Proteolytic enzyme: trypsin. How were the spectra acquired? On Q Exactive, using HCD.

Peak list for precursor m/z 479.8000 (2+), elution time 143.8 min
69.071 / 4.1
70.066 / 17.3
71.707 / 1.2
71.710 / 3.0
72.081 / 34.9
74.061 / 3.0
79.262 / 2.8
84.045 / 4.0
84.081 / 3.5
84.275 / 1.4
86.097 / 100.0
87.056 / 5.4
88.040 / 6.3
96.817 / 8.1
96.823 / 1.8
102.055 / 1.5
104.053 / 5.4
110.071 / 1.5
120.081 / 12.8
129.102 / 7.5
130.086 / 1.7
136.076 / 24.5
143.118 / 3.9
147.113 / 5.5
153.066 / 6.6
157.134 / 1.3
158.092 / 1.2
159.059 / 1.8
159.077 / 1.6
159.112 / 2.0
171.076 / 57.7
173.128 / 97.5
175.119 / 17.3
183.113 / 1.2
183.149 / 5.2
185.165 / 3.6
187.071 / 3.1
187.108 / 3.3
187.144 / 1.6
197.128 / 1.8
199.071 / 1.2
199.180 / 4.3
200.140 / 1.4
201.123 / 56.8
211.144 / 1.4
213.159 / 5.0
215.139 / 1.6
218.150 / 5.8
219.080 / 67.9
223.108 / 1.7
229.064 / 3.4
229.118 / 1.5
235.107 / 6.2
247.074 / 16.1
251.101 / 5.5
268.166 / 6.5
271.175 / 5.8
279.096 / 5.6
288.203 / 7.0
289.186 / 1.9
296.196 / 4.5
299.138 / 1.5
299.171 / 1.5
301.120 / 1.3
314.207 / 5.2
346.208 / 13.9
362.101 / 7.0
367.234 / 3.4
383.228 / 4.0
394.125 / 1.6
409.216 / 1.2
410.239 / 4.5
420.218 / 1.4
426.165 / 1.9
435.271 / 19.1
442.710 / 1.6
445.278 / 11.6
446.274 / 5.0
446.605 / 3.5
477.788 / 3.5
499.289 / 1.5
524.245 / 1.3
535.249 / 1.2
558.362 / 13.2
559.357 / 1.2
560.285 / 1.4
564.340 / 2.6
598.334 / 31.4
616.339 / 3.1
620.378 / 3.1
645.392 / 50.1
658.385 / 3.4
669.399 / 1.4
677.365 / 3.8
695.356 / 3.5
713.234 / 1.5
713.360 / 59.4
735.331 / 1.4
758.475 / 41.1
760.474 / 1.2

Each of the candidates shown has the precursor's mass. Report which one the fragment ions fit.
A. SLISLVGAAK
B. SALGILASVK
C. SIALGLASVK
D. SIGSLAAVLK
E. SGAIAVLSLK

A, namely SLISLVGAAK. A count of matched b and y ions gives 10 for A, 2 for B, 3 for C, 3 for D and 2 for E.

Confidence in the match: 99%
Fragment matches: 147.113: y1 | 218.150: y2 | 289.186: y3 | 346.208: y4 | 445.278: y5 | 558.362: y6 | 645.392: y7 | 758.475: y8 | 201.123: b2 | 314.207: b3 | 129.102: y1-18 | 130.086: y1-17 | 200.140: y2-18 | 271.175: y3-18 | 183.113: b2-18 | 296.196: b3-18 | 383.228: b4-18 | 173.128: a2 | 185.165: internal LV-28 | 213.159: internal LV | 299.171: internal VGAA | 72.081: imm V | 84.081: imm K-17 | 86.097: imm L/I
Another precursor seems to contribute: DMDYFLR, 2+, precursor 480.22. Ions: 175.119: y1 | 247.074: b2 | 288.203: y2 | 362.101: b3 | 435.271: y3 | 598.334: y4 | 713.360: y5